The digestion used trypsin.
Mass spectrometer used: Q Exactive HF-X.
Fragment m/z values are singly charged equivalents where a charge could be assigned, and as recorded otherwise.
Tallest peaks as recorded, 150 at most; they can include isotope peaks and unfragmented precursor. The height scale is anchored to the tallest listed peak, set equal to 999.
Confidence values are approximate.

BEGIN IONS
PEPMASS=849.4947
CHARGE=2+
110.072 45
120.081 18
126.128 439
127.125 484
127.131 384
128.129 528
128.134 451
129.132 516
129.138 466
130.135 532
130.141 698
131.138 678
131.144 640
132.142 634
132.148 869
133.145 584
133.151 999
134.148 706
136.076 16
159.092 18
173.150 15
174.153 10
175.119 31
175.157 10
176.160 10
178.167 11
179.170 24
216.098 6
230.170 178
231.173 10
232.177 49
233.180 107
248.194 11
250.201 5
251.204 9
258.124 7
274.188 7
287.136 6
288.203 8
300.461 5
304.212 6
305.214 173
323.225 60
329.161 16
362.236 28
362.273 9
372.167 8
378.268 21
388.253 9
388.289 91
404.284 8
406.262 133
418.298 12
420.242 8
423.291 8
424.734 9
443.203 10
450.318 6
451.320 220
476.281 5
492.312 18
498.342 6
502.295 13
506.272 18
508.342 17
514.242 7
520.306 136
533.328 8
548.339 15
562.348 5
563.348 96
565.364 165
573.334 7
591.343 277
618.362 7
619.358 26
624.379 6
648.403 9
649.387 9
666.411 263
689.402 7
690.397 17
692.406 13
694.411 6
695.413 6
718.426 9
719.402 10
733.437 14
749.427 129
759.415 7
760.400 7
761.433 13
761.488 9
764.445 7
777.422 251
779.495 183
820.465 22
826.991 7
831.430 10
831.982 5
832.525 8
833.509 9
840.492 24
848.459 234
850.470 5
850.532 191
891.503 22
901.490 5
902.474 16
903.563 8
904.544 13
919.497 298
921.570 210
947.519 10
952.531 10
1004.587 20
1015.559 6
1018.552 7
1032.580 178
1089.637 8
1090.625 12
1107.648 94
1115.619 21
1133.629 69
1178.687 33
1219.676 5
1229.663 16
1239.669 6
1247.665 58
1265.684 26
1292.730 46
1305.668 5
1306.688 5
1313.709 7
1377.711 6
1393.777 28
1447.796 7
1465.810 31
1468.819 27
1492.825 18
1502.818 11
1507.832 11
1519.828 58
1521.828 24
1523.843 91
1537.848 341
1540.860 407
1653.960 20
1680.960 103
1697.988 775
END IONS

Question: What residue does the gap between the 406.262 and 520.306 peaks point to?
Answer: A gap of 114.044 fits asparagine (N), residue mass 114.043.

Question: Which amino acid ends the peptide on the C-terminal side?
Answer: K, lysine.

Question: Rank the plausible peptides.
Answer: (+304.21)-TNAWAALTNK(+304.21)
Probability correct: 99%
Not ruled out: none

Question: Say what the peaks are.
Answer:
133.151	tag reporter
132.148	tag reporter
1697.988	prec
134.148	tag reporter
130.141	tag reporter
131.138	tag reporter
131.144	tag reporter
132.142	tag reporter
133.145	tag reporter
130.135	tag reporter
128.129	tag reporter
129.132	tag reporter
127.125	tag reporter
129.138	tag reporter
128.134	tag reporter
126.128	tag reporter
127.131	tag reporter
919.497	b6
591.343	b3
666.411	y3
777.422	b4
451.320	y1
921.570	y6
779.495	y4
1032.580	b7
305.214	cleaved tag
565.364	y2
520.306	b2
406.262	b1
749.427	a4
563.348	a3
1107.648	y7
1133.629	b8
1247.665	b9
1292.730	y9
1178.687	y8
840.492	prec-H2O²⁺
891.503	a6
378.268	a1
1115.619	b8-H2O
1004.587	a7
159.092	W immonium
492.312	a2
1229.663	b9-H2O
902.474	b6-NH3
329.161	internal AWA
548.339	y2-NH3
904.544	y6-NH3
502.295	b2-H2O
1090.625	y7-NH3
831.430	b5-NH3
443.203	internal NAWA
649.387	y3-NH3
648.403	y3-H2O
833.509	y5-NH3
761.488	y4-H2O
1089.637	y7-H2O
832.525	y5-H2O
903.563	y6-H2O
372.167	internal NAW
759.415	b4-H2O
573.334	b3-H2O
258.124	internal AW
760.400	b4-NH3
216.098	internal TN
1015.559	b7-NH3
901.490	b6-H2O
1219.676	a9

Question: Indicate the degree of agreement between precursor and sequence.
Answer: Expected m/z 849.4952; deviation -0.5 ppm.

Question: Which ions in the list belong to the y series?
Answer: y1, y2, y3, y4, y6, y7, y8 and y9.

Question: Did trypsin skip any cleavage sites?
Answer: None present.

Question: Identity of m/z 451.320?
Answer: m/z 451.320 represents y1, namely the last residue (K), charge 1+.